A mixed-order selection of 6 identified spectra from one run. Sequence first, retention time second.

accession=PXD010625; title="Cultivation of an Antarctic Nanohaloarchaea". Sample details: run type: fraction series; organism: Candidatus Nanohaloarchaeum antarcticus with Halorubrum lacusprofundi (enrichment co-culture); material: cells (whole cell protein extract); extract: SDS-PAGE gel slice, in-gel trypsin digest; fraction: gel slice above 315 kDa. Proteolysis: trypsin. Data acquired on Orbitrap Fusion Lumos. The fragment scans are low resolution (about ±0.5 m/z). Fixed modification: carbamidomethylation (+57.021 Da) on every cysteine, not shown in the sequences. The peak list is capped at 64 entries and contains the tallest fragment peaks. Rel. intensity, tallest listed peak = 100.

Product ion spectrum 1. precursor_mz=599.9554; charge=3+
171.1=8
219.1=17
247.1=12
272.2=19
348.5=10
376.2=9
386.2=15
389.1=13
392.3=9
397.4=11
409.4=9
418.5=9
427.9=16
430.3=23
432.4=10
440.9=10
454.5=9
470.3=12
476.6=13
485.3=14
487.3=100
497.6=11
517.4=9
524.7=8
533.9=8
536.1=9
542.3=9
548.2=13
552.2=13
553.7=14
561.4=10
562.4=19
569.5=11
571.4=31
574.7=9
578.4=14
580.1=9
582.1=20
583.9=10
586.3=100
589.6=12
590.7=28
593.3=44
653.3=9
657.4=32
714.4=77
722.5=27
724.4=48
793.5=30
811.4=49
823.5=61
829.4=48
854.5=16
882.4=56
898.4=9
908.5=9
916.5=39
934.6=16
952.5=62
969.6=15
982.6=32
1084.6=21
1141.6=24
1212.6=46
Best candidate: YARDFASASDGAVTNPR
Certainty: very high, 99%
Labelled peaks:
y2 272.2
y3 386.2
y4-NH3 470.3
b9++ or y10-H2O++ 485.3
y4 487.3
b10-H2O++ 533.9
b11-H2O++ 562.4
b11++ 571.4
y5 586.3
b5 653.3
y6 657.4
y7 714.4
b6 724.4
b7-H2O 793.5
b7 811.4
y8 829.4
b8 882.4
y9-H2O 898.4
y9 916.5
b9 or y10-H2O 969.6
b10 1084.6
b11 1141.6
b12 1212.6
Retention time: 25.3 min

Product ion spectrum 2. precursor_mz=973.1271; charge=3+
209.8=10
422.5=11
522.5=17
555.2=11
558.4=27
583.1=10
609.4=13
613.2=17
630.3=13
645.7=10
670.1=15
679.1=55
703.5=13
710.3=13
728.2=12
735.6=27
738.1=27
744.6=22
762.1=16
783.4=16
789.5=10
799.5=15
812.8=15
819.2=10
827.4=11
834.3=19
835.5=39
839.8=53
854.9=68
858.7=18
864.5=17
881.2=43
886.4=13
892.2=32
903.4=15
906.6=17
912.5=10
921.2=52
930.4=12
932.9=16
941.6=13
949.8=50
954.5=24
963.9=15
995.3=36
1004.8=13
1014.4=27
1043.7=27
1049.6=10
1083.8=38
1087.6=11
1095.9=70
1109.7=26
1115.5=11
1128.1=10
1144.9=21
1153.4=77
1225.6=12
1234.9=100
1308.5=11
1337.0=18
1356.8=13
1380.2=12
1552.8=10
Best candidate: TGSGFYDYENGGAEIPTDAIDADVRKR
Certainty: very high, 99%
Labelled peaks:
y9++ 522.5
y4 558.4
b6 613.2
y12++ 679.1
b7-H2O 710.3
y13++ 735.6
y6 744.6
y15++ 835.5
y18++ 949.8
y19++ 1014.4
y9 1043.7
b21++ 1087.6
y20++ 1095.9
y21++ 1153.4
y22++ 1234.9
y23++ or b25++ 1308.5
y24++ 1337.0
y12 1356.8
y25++ 1380.2
Retention time: 31.9 min

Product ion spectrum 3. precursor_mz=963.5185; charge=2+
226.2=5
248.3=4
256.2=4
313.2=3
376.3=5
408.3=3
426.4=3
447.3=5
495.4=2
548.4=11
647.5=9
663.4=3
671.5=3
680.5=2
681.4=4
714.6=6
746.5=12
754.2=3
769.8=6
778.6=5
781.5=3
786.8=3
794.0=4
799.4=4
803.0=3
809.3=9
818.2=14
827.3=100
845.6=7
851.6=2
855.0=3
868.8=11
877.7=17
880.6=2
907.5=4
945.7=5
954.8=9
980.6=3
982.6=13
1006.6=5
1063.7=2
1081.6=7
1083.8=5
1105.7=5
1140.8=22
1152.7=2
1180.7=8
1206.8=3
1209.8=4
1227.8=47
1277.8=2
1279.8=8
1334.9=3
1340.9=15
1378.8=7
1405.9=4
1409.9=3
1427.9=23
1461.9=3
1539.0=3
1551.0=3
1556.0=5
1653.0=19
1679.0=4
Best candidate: ATTPQSLSGTHVVVTAGATK
Certainty: very high, 99%
Labelled peaks:
y2 248.3
b3-H2O 256.2
y4 376.3
y5 447.3
y6 548.4
y7 647.5
a7 671.5
b7-H2O 681.4
y15++ 714.6
y8 746.5
y16++ 778.6
y17-H2O++ 818.2
y17++ 827.3
y9 845.6
y18-H2O++ 868.8
y18++ 877.7
precursor-H2O++ 954.8
y10 982.6
b11-H2O 1063.7
b11 1081.6
y11 1083.8
y12 1140.8
a12 1152.7
b12 1180.7
y13-H2O 1209.8
y13 1227.8
b13 1279.8
y14 1340.9
b14 1378.8
y15-H2O 1409.9
y15 1427.9
b15-H2O 1461.9
y16-NH3 1539.0
b16 1551.0
y16 1556.0
y17 1653.0
b18 1679.0
Retention time: 26.9 min

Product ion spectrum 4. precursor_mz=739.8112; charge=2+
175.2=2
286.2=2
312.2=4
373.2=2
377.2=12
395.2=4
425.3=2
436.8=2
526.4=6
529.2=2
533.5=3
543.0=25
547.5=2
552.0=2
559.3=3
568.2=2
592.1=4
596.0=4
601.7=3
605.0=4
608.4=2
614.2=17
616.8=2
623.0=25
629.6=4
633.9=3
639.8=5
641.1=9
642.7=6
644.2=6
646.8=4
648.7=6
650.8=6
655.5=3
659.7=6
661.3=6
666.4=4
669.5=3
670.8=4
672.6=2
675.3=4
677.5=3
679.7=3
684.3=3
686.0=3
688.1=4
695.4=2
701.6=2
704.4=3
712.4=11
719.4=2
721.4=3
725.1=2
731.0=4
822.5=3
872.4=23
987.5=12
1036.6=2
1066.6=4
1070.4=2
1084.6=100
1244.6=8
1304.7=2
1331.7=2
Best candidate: FSCPDCGETIHR
Certainty: very high, 99%
Labelled peaks:
y1 175.2
y2 312.2
b3-H2O 377.2
b3 395.2
y3 425.3
y7++ 436.8
y4 526.4
y9++ 543.0
y10-H2O++ or y10-NH3++ 614.2
y10++ 623.0
y5 655.5
y11++ 666.4
y6-NH3 695.4
y6 712.4
precursor-H2O++ 731.0
y7 872.4
y8 987.5
y9-H2O 1066.6
y9 1084.6
y10 1244.6
b11 1304.7
y11 1331.7
Retention time: 24.0 min

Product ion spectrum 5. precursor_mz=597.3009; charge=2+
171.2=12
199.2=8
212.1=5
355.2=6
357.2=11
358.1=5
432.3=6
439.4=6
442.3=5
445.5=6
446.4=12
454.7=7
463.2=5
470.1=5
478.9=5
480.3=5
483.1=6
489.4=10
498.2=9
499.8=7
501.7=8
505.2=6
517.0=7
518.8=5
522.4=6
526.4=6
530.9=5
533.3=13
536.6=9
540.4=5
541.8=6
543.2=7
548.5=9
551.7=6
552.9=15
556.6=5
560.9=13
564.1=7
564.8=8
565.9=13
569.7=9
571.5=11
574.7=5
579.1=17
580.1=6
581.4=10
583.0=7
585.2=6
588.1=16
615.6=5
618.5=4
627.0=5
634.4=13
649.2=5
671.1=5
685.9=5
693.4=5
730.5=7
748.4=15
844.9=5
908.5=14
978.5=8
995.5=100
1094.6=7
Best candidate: VVSCNTTGLSR
Certainty: very high, 99%
Labelled peaks:
a2 171.2
b2 199.2
y4 432.3
b4 446.4
y9-H2O++ 489.4
y9++ 498.2
y5 533.3
b5-NH3 543.2
precursor-H2O++ 588.1
y6 634.4
y7-H2O 730.5
y7 748.4
y8 908.5
y9-NH3 978.5
y9 995.5
y10 1094.6
Retention time: 23.0 min

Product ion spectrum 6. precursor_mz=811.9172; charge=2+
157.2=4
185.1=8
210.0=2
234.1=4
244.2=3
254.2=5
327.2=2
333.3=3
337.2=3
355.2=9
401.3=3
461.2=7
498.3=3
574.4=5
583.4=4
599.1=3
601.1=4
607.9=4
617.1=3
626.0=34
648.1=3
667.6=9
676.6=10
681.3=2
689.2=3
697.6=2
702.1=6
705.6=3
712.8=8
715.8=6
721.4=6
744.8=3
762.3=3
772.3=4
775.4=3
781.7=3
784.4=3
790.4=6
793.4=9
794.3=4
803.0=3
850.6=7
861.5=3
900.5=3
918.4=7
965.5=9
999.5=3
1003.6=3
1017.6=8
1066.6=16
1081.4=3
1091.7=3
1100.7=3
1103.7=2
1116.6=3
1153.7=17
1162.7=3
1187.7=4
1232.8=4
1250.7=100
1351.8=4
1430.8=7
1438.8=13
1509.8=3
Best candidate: LASTPSTDEFLQVSK
Certainty: very high, 99%
Labelled peaks:
a2 157.2
b2 185.1
y2 234.1
a3 244.2
b3-H2O 254.2
y3 333.3
b4-H2O 355.2
y4 461.2
y5 574.4
y11++ 626.0
y12-H2O++ 667.6
y12++ 676.6
y6 721.4
precursor-H2O++ 803.0
y7 850.6
y8 965.5
y9 1066.6
y10 1153.7
b11 1162.7
y11-H2O 1232.8
y11 1250.7
y12 1351.8
y13 1438.8
y14 1509.8
Retention time: 32.1 min